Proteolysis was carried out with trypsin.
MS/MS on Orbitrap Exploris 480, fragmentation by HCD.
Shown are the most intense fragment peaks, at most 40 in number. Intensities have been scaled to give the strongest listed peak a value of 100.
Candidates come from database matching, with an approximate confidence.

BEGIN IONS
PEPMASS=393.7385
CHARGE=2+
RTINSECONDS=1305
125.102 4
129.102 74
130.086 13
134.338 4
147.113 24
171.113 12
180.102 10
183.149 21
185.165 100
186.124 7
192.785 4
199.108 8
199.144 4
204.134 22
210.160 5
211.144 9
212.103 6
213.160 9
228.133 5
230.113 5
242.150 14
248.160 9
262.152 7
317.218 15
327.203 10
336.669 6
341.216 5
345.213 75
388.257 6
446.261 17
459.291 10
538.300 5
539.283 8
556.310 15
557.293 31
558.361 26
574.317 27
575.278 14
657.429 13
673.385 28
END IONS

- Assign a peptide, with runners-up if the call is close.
  LVQTPTK - 0.99

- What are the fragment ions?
  147.113 y1+, 248.160 y2+, 345.213 y3+, 446.261 y4+, 574.317 y5+, 673.385 y6+, 213.160 b2+, 341.216 b3+, 129.102 y1-H2O+, 130.086 y1-NH3+, 327.203 y3-H2O+, 556.310 y5-H2O+, 557.293 y5-NH3+, 185.165 a2+, 171.113 internal TP-CO, 199.108 internal TP, 212.103 internal QT-H2O, 228.133 internal VQ, 230.113 internal QT
Another precursor seems to contribute: KVVAALGK, 2+, precursor 393.26. Ions: 204.134 y2+, 317.218 y3+, 388.257 y4+, 459.291 y5+, 558.361 y6+, 657.429 y7+